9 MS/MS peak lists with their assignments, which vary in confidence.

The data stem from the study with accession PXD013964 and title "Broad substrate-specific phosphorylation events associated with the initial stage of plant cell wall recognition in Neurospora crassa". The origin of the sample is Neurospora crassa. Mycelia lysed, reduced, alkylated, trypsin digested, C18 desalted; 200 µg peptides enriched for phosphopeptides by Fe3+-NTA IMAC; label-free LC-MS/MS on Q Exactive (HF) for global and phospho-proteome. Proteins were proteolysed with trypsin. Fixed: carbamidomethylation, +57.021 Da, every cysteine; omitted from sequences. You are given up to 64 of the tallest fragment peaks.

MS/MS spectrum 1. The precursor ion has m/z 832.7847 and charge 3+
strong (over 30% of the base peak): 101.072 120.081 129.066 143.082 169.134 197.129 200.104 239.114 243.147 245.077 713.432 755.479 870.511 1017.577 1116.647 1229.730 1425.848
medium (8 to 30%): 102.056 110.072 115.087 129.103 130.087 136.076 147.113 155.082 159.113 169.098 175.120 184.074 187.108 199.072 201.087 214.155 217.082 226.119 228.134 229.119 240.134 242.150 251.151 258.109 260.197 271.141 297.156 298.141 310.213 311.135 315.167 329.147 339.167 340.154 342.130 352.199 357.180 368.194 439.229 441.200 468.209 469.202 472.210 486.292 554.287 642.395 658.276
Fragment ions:
147.113 → y1 +K
486.292 → y4 +PE[Methyl]V
642.395 → y5 +R
755.479 → y6 +L
870.511 → y7 +D
1017.577 → y8 +F
1116.647 → y9 +V
1229.730 → y10 +L
1425.848 → y12 +PV
713.432 → y12++
143.082 → b2 +AA
200.104 → b3 +G
271.141 → b4 +A
129.103 → y1-H2O
130.087 → y1-NH3
469.202 → b6-H2O
115.087 → a2
243.147 → a4
129.066 → int(AG)
159.113 → int(SV-CO)
169.098 → int(SV-H2O)
169.134 → int(PV-CO)
187.108 → int(SV)
197.129 → int(PV)
199.072 → int(ES-H2O)
201.087 → int(AE)
214.155 → int(QI-CO)
217.082 → int(ES)
228.134 → int(VQ)
229.119 → int(ID)
242.150 → int(QI)
245.077 → int(DE)
258.109 → int(GAE)
297.156 → int(SVQ-H2O)
310.213 → int(PVL)
315.167 → int(SVQ)
329.147 → int(AGAE)
342.130 → int(DEP)
357.180 → int(QID)
441.200 → int(DEPV)
101.072 → Q immonium
102.056 → E immonium
120.081 → F immonium
Rank 1: AAGAESVQIDEPVLVFDLRPE[Methyl]VK
Reliability: 0.60
Precursor neutral mass: 2495.332 Da

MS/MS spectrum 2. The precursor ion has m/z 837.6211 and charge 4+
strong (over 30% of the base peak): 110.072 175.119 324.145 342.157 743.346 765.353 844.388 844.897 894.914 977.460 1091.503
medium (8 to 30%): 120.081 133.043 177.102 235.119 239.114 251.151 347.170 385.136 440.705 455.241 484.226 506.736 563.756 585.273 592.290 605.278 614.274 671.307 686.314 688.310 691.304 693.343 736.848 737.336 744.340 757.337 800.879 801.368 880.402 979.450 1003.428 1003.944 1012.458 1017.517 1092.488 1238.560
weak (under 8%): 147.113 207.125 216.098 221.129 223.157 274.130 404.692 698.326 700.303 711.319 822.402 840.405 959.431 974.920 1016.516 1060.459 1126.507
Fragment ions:
175.119 → y1 +R
347.170 → y3 +GD
484.226 → y4 +H
585.273 → y5 +T
686.314 → y6 +T
743.346 → y7 +G
880.402 → y8 +H
440.705 → y8++
977.460 → y9 +P
1091.503 → y10 +N
1238.560 → y11 +F
688.310 → y12++ +H
736.848 → y13++ +P
765.353 → y14++ +G
800.879 → y15++ +A
844.388 → y16++ +S
894.914 → y17++ +T
974.920 → y18++ +C
1003.428 → y19++ +G
1060.459 → y20++ +N
342.157 → b3 +GFH
455.241 → b4 +I
592.290 → b5 +H
693.343 → b6 +T
840.405 → b7 +F
1012.458 → b9 +GD
506.736 → b9++
1126.507 → b10 +N
563.756 → b10++
614.274 → b11++ +T
671.307 → b12++ +N
959.431 → y9-H2O
324.145 → b3-H2O
822.402 → b7-H2O
605.278 → b11-H2O++
691.304 → b13-NH3++
177.102 → a2
207.125 → int(PH-CO)
216.098 → int(NT)
223.157 → int(HI-CO)
235.119 → int(PH)
239.114 → int(HT)
251.151 → int(HI)
110.072 → H immonium
120.081 → F immonium
133.043 → C(cam) immonium
844.897 → y16++ iso1
Rank 1: GFHIHTFGDNTNGCTSAGPHFNPHGTTHGDR via the M+1 peak
Reliability: 0.95
Runners-up: GFHIHTFGDNTN[Deamidated]GCTSAGPHFNPHGTTHGDR (prob. 0.05)
Deamidation and a 13C precursor both add about 1 Da.
Formula: C142H200N48O46S
Protein: Superoxide dismutase [Cu-Zn] (sod-1, P07509)
Position in protein: 45-75
Precursor neutral mass: 3346.455 Da (M+1 peak)

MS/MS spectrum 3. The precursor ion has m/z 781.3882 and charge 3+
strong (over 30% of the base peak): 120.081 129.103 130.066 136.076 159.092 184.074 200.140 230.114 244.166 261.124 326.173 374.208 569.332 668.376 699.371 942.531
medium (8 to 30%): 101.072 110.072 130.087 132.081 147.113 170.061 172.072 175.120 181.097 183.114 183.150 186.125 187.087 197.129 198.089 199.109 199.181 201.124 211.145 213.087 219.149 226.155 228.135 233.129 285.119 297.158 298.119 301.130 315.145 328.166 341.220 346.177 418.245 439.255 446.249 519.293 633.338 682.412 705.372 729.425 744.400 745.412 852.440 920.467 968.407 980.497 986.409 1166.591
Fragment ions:
147.113 → y1 +K
244.166 → y2 +P
569.332 → y5 +PLD
682.412 → y6 +L
942.531 → y8 +PY
986.409 → b8
129.103 → y1-H2O
130.087 → y1-NH3
226.155 → y2-H2O
297.158 → b3-H2O
968.407 → b8-H2O
326.173 → int(PLD)
374.208 → int(PYL)
439.255 → int(LPLD)
699.371 → int(PYLPLD)
101.072 → Q immonium
136.076 → Y immonium
159.092 → W immonium
Rank 1: EGKEYTDYWQVPYLPLDPK via the M+1 peak
Reliability: 0.90
Formula: C111H157N23O33
Protein: 2-isopropylmalate synthase (leu-4, Q7SFM2)
Position in protein: 358-376
Precursor neutral mass: 2341.143 Da (M+1 peak)

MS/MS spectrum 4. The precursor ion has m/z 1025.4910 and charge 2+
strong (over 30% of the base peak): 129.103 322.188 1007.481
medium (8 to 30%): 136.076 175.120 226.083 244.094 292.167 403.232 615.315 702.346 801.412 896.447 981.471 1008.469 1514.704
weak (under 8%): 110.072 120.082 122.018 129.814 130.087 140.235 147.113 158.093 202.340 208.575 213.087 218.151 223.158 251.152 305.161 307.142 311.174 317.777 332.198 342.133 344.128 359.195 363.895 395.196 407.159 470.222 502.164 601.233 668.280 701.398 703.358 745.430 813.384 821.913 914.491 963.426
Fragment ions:
147.113 → y1 +K
218.151 → y2 +A
332.198 → y4 +GG
403.232 → y5 +A
615.315 → y7 +PD
702.346 → y8 +S
801.412 → y9 +V
914.491 → y10 +I
1514.704 → y15
821.913 → y16++ +K
244.094 → b2 +EN
407.159 → b3 +Y
129.103 → y1-H2O
130.087 → y1-NH3
226.083 → b2-H2O
342.133 → int(PED)
502.164 → int(PEDC)
601.233 → int(PEDCV)
136.076 → Y immonium
Rank 1: ENYKPEDCVIVSPDAGGAK via the M+1 peak
Reliability: 0.99
Formula: C87H137N23O32S
Protein: ribose-phosphate diphosphokinase (NCU06970, V5IML6)
Position in protein: 163-181
Precursor neutral mass: 2048.967 Da (M+1 peak)

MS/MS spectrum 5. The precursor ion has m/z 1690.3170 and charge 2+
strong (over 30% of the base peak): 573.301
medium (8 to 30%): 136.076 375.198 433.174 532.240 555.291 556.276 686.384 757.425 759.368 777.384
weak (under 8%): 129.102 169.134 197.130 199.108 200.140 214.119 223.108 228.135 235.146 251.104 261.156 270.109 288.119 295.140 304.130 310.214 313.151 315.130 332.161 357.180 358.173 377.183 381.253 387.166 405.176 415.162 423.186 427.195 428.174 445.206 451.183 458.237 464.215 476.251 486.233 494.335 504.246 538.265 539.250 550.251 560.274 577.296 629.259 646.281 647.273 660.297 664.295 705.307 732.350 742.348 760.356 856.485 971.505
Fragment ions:
261.156 → y2 +NK
375.198 → y3 +N
476.251 → y4 +T
573.301 → y5 +P
686.384 → y6 +I
757.425 → y7 +A
856.485 → y8 +V
971.505 → y9 +D
288.119 → b3 +EAS
451.183 → b4 +Y
550.251 → b5 +V
664.295 → b6 +N
777.384 → b7 +I
129.102 → y1-H2O
358.173 → y3-NH3
458.237 → y4-H2O
555.291 → y5-H2O
556.276 → y5-NH3
270.109 → b3-H2O
433.174 → b4-H2O
532.240 → b5-H2O
646.281 → b6-H2O
647.273 → b6-NH3
759.368 → b7-H2O
760.356 → b7-NH3
423.186 → a4
169.134 → int(PV-CO)
197.130 → int(PV)
199.108 → int(PT)
200.140 → int(NI-CO)
214.119 → int(VN)
223.108 → int(SY-CO)
228.135 → int(NI)
251.104 → int(SY)
295.140 → int(PTN-H2O)
310.214 → int(IPV)
313.151 → int(PTN)
377.183 → int(YVN)
381.253 → int(PVIA)
427.195 → int(PTNN)
464.215 → int(SYVN)
494.335 → int(PVIAL)
705.307 → int(PTEYVD)
136.076 → Y immonium
Rank 1: EASYVNIPVIALCDADSPTEYVDVAIPTNNK via the M+1 peak
Reliability: 0.90
Formula: C148H232N36O52S
Protein: Small ribosomal subunit protein uS11 (rps-0, Q01291)
Position in protein: 138-168
Precursor neutral mass: 3378.619 Da (M+1 peak)

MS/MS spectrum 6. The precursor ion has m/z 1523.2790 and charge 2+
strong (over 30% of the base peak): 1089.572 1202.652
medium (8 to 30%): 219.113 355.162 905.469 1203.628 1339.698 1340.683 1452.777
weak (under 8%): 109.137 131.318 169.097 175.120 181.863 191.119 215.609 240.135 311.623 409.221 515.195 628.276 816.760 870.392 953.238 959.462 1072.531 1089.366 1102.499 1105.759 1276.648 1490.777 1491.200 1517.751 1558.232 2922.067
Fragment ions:
175.120 → y1 +R
409.221 → y3 +AY
905.469 → y8
1089.572 → y10 +PS
1202.652 → y11 +L
1339.698 → y12 +H
1452.777 → y13 +L
219.113 → b2 +AF
959.462 → b9
1072.531 → b10 +L
191.119 → a2
1490.777 → precursor-CH4SO++
169.097 → int(PA)
240.135 → int(PAA)
355.162 → int(PAAD)
628.276 → int(PAADCL)
Rank 1: AFLPAADCLLEM[Oxidation]MILHLPSPVTAQAYR via the M+1 peak
Reliability: 0.55
Runners-up: AFLPAADCLLEMM[Oxidation]ILHLPSPVTAQAYR via the M+1 peak (prob. 0.35)
The peaks do not settle the modification site.
Protein: Elongation factor 2 (cot-3, Q96X45)
Position in protein: 327-353
Precursor neutral mass: 3044.543 Da (M+1 peak)

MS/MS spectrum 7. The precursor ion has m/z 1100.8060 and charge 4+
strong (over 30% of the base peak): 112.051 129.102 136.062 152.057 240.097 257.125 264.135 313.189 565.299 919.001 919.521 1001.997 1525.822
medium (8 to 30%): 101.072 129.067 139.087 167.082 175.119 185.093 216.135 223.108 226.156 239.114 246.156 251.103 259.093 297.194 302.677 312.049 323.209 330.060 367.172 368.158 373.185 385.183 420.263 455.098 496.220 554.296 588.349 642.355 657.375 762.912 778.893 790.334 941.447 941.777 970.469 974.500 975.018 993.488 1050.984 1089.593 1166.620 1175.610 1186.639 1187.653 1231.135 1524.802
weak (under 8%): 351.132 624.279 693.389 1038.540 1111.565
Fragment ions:
565.299 → y5
693.389 → y6 +K
1089.593 → y10
1186.639 → y11 +P
642.355 → y12++ +P
1524.802 → y15 +PSG
762.912 → y15++
919.001 → y18++ +PSK
129.102 → y1-H2O
974.500 → y19-NH3++
1038.540 → y20-NH3++
1166.620 → y22-NH3++
385.183 → b7-H2O++
101.072 → Q immonium
Rank 1: VTS[Phospho]PPPKPAPTQQQQQQQQQQQPSKPSGPPPVAEKPSSFK via the M+2 peak
Reliability: 0.40
Runners-up: VTSPPPKPAPT[Phospho]QQQQQQQQQQQPSKPSGPPPVAEKPSSFK via the M+2 peak (prob. 0.10); VT[Phospho]SPPPKPAPTQQQQQQQQQQQPSKPSGPPPVAEKPSSFK via the M+2 peak (prob. 0.05)
The peaks do not settle the modification site.
Precursor neutral mass: 4399.195 Da (M+2 peak)

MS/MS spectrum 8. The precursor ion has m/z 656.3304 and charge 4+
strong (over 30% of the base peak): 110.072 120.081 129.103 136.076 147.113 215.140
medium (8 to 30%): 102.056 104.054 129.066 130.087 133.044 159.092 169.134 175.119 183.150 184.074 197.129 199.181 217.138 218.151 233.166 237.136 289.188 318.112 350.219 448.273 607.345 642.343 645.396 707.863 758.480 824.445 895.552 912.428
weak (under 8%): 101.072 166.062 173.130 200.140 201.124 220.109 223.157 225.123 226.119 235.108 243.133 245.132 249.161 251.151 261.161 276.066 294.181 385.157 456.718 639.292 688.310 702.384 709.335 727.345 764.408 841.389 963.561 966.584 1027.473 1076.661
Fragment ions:
147.113 → y1 +K
218.151 → y2 +A
289.188 → y3 +A
645.396 → y7
758.480 → y8 +I
448.273 → y9++ +H
966.584 → y10 +A
642.343 → y13++ +ADM
707.863 → y14++ +M
764.408 → y15++ +L
243.133 → b2 +EI
129.103 → y1-H2O
130.087 → y1-NH3
200.140 → y2-H2O
201.124 → y2-NH3
225.123 → b2-H2O
385.157 → b3-H2O
727.345 → b6-H2O
841.389 → b7-H2O
912.428 → b8-H2O
456.718 → b8-H2O++
102.056 → a1
215.140 → a2
217.138 → int(LM-CO)
223.157 → int(HI-CO)
235.108 → int(AY)
245.132 → int(LM)
251.151 → int(HI)
276.066 → int(CD)
318.112 → int(MAD)
104.054 → M immonium
110.072 → H immonium
133.044 → C(cam) immonium
136.076 → Y immonium
Rank 1: EICDKVNAYLMADMAHISGLVAAK via the M+2 peak
Reliability: 0.99
Formula: C113H186N30O35S3
Protein: Putative serine hydroxymethyltransferase, mitochondrial (cbs-2, Q7S5N8)
Position in protein: 264-287
Precursor neutral mass: 2621.292 Da (M+2 peak)

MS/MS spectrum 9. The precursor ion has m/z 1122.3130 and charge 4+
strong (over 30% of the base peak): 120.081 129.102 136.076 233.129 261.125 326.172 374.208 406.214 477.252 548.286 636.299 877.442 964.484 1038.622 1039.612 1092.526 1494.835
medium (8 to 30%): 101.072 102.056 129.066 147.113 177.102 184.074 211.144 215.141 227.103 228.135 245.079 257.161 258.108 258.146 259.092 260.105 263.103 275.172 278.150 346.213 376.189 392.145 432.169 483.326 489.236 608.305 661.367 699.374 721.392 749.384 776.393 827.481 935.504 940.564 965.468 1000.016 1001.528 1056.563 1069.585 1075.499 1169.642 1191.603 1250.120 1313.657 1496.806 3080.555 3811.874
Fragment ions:
147.113 → y1 +K
275.172 → y2 +Q
406.214 → y3 +M
477.252 → y4 +A
548.286 → y5 +A
661.367 → y6 +I
776.393 → y7 +D
877.442 → y8 +T
964.484 → y9 +S
1092.526 → y10 +Q
1191.603 → y11 +V
483.326 → b4
827.481 → b7 +NMV
940.564 → b8 +I
1313.657 → b11 +EDE
721.392 → b12++ +K
935.504 → b16++
1000.016 → b17++ +E
1056.563 → b18++ +L
129.102 → y1-H2O
257.161 → y2-H2O
258.146 → y2-NH3
1075.499 → y10-NH3
129.066 → int(AG)
228.135 → int(IN)
245.079 → int(ED)
258.108 → int(QE)
259.092 → int(EE)
260.105 → int(MQ)
392.145 → int(FED)
432.169 → int(QSTD)
101.072 → Q immonium
102.056 → E immonium
120.081 → F immonium
136.076 → Y immonium
Rank 1: KLQINMVIEDEKISLDELQEEIAGFEDYVQSTDIAAMQK via the M+2 peak
Reliability: 0.90
Runners-up: KLQINMVIEDEKISLDELQ[Deamidated]EEIAGFEDYVQSTDIAAMQK via the M+1 peak (prob. 0.05)
Deamidation and a 13C precursor both add about 1 Da.
Formula: C195H315N47O69S2
Protein: Elongation factor 1-beta (NCU06035, Q7S4F0)
Position in protein: 192-230
Precursor neutral mass: 4485.223 Da (M+2 peak)